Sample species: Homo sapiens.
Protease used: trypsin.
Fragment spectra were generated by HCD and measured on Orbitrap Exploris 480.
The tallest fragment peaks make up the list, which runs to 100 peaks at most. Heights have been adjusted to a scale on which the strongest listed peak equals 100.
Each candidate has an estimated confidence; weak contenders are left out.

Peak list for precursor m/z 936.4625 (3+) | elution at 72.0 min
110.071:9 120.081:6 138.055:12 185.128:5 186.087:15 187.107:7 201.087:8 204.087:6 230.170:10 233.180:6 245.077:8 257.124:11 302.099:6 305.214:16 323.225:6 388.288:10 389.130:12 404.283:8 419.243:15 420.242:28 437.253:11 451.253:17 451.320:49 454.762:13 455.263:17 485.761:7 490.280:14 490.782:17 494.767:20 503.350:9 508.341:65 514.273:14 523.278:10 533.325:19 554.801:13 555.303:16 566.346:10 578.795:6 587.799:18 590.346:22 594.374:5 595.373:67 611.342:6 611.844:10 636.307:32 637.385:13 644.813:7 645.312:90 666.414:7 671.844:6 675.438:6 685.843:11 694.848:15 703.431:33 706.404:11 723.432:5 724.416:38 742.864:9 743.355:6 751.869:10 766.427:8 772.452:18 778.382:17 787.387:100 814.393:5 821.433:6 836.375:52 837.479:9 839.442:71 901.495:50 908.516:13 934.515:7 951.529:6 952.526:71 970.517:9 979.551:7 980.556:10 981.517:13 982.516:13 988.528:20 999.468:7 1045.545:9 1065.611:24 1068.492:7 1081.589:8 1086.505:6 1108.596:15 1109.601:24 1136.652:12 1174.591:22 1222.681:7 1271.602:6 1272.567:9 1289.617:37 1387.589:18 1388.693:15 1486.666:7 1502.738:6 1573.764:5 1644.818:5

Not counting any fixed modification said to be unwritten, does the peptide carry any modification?
Yes. To report: a TMTpro tag on the N-terminus, phosphorylation on S5 and a TMTpro tag on K21.

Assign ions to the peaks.
mz,ion
451.320,y1 +K[+304.2071]
508.341,y2 +G
595.373,y3 +S
724.416,y4 +E
839.442,y5 +D
952.526,y6 +L
1065.611,y7 +I
1136.652,y8 +A
420.242,b1 +[+304.2071]-D
533.325,b2 +L
590.346,b3 +G
703.431,b4 +L
999.468,b6 +S[+79.9663]E
1086.505,b7 +S
1272.567,b9 +GE
1387.589,b10 +D
1486.666,b11 +V
706.404,y4-H2O
821.433,y5-H2O
934.515,y6-H2O
772.452,b5-H3PO4
901.495,b6-H3PO4
988.528,b7-H3PO4
1068.492,b7-H2O
1045.545,b8-H3PO4
1174.591,b9-H3PO4
1289.617,b10-H3PO4
1388.693,b11-H3PO4
1502.738,b12-H3PO4
1573.764,b13-H3PO4
675.438,a4
185.128,int(AI)
186.087,int(NA)
245.077,int(ED)
257.124,int(NAA)
302.099,int(GED)
389.130,int(SGED)
305.214,cleaved tag

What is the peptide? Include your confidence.
- [+304.2071]-DLGLS[+79.9663]ESGEDVNAAILDESGK[+304.2071]	99%
Likely interfering peptide: [+304.2071]-VVYGGGAAEISC[+57.0215]ALAVSQEADK[+304.2071] (3+, m/z 935.16): b2 503.350, y2 566.346, y3 637.385, b3 666.414, b4 723.432, y4 766.427, b6 837.479, b7 908.516, b8 979.551, y6 981.517, b9 1108.596